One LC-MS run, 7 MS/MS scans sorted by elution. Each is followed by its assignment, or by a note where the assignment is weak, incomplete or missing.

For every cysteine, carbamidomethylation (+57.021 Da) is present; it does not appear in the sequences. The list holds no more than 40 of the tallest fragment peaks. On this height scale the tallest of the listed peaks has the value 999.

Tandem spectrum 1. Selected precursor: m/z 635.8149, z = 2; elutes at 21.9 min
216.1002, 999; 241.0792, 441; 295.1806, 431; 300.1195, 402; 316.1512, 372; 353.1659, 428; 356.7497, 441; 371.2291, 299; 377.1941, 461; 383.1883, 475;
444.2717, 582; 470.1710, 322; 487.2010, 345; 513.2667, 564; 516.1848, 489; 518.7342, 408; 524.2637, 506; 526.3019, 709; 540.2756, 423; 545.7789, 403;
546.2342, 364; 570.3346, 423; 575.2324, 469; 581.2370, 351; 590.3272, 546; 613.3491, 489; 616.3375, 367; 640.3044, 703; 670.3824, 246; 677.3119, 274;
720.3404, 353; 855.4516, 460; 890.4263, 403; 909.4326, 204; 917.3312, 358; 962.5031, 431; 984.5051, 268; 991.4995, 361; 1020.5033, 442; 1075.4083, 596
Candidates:
1) SQAESEIEHLK | 0.60
2) another sequence or form | 0.40
Measured neutral mass: 1269.615 Da
Peak labels:
b2: 216.1002
y4: 526.3019
y7: 855.4516
y8: 984.5051

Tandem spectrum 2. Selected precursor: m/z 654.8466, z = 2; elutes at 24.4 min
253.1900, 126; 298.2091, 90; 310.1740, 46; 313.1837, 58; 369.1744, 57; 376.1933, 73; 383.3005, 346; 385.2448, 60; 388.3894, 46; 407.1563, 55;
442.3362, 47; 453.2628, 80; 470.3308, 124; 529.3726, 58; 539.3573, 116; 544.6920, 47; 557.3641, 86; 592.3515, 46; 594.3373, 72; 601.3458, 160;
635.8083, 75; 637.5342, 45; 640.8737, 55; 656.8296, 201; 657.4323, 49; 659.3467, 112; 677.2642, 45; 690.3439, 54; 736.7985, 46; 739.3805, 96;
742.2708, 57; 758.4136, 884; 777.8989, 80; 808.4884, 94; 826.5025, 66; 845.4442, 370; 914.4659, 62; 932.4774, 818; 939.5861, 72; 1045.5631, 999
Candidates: unidentified
Measured neutral mass: 1307.679 Da

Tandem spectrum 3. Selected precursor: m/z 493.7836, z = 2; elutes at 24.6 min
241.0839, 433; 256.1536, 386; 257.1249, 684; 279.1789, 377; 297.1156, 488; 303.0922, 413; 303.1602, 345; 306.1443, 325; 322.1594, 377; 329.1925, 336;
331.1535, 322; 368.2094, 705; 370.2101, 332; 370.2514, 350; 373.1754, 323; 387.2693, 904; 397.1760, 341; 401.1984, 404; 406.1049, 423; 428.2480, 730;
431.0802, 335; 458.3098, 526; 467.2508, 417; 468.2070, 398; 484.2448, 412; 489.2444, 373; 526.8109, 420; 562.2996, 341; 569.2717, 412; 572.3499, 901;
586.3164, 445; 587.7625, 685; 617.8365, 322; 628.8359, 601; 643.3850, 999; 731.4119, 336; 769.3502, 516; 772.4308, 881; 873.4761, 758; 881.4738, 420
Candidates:
1) LTEANALVR | 0.98
Calculated mass: 985.5556 Da; Measured neutral mass: 985.553 Da
Peak labels:
internal-ANA: 257.1249
internal-ANAL: 370.2101
y3: 387.2693
y4: 458.3098
y5: 572.3499
y6: 643.3850
y7: 772.4308
y8: 873.4761

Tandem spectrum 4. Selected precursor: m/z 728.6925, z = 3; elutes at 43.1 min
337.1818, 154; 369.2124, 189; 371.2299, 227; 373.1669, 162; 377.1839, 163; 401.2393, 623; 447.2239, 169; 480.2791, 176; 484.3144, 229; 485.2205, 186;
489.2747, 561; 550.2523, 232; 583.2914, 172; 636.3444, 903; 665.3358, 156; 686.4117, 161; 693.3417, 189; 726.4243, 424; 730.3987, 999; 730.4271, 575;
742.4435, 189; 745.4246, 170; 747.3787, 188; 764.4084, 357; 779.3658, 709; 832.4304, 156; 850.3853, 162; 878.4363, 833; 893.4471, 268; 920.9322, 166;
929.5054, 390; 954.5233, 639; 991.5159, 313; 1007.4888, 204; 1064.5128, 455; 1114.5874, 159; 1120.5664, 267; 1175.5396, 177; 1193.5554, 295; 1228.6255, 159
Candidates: no confident match
Measured neutral mass: 2183.056 Da

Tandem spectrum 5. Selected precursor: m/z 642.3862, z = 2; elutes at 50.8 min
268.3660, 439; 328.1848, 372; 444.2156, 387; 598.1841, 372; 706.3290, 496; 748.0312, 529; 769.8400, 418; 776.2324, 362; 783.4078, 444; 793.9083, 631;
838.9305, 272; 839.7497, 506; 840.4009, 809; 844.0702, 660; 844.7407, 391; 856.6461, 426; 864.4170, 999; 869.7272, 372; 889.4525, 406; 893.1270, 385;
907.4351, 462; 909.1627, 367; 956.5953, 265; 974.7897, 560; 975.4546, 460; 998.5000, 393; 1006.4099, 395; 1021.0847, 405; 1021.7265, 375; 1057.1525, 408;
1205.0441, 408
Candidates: no confident match
Measured neutral mass: 1282.758 Da

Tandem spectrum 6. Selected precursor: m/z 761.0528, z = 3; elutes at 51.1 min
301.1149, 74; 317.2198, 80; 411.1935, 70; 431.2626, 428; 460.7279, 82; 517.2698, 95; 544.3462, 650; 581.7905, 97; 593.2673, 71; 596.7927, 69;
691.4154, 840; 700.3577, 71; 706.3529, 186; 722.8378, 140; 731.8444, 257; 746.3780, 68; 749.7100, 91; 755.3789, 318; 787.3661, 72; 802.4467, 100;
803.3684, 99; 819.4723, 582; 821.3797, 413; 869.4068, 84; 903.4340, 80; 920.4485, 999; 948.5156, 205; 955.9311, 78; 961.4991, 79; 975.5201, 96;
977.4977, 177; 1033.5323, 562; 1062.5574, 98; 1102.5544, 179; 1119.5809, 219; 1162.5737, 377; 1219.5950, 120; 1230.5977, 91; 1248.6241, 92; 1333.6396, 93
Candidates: unknown
Measured neutral mass: 2280.137 Da

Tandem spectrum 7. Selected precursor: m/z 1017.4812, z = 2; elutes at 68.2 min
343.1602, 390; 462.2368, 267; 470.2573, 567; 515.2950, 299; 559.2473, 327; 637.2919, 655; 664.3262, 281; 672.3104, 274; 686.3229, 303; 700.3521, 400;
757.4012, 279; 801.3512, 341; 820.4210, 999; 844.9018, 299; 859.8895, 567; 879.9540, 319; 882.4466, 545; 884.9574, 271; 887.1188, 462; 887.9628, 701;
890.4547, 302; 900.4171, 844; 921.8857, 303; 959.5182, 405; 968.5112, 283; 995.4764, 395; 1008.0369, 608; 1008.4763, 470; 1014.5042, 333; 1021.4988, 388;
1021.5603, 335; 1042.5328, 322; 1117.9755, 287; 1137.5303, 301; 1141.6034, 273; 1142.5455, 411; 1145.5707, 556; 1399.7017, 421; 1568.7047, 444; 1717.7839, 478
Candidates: no reliable match
Measured neutral mass: 2032.948 Da

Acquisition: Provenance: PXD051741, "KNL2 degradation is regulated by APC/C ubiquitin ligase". This sample is of Arabidopsis thaliana origin. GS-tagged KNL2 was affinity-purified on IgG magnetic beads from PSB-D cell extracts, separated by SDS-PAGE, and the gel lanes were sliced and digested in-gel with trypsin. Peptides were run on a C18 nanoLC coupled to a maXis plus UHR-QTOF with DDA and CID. Sample conditions: extract: IgG bead affinity purification, in-gel tryptic digest. The peptides result from digestion with trypsin. Note that the instrument was maXis.